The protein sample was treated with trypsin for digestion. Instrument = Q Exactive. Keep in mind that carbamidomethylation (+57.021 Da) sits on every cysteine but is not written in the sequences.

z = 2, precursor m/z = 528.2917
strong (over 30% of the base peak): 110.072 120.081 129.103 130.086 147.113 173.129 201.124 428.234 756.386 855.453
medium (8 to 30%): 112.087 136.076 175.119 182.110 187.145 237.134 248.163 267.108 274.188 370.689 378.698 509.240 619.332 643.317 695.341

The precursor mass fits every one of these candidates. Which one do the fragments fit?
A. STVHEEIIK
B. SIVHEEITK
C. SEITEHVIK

Select B (SIVHEEITK). Series b and y, matched ions: 1 for A, 9 for B and 1 for C.

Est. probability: 0.99
Marked peaks: 110.072: immonium H | 129.103: y1-H2O | 130.086: y1-NH3 | 147.113: y1 | 173.129: a2 | 201.124: b2 | 237.134: y4-NH3++ | 248.163: y2 | 267.108: HE internal | 378.698: y6++ | 428.234: y7++ | 509.240: HEEI internal | 619.332: y5 | 695.341: b6 | 756.386: y6 | 855.453: y7